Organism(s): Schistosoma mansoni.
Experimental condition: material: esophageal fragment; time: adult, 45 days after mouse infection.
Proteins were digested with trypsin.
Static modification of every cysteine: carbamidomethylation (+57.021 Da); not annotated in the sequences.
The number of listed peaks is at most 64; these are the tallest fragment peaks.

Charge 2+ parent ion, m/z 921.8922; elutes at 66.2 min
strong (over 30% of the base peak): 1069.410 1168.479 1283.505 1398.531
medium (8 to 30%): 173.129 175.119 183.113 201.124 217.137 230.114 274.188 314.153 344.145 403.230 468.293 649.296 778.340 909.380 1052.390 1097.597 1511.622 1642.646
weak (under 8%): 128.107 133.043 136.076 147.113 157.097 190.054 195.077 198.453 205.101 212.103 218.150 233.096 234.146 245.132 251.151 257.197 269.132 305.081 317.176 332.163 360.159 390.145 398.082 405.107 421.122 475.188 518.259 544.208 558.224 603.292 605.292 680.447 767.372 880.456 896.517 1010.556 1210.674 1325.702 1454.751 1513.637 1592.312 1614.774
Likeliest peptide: VTMLDDVCMEMDEVR (confidence 0.99)
Modified residues: only the fixed ones | Formula: C73H123N19O28S4 | Mass error: +1.7 ppm | Intensity explained: 78% | Bonds covered: 13 of 14 | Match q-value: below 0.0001 | Observed mass: 1841.770 Da | Order not fixed by the main ion series: V1-T2
Peak assignments:
- 133.04: imm(C(cam))
- 173.13: a2
- 175.12: y1
- 183.11: b2-H2O
- 201.12: b2
- 205.10: internal-TM-CO
- 217.14: internal-ML-CO
- 233.10: internal-TM
- 245.13: internal-ML
- 274.19: y2
- 314.15: b3-H2O
- 332.16: b3
- 344.15: internal-LDD
- 360.16: internal-MLD
- 403.23: y3
- 421.12: internal-CME
- 475.19: internal-MLDD
- 518.26: y4
- 649.30: y5
- 778.34: y6
- 909.38: y7
- 1052.39: y8-NH3
- 1069.41: y8
- 1168.48: y9
- 1283.51: y10
- 1398.53: y11
- 1511.62: y12
- 1642.65: y13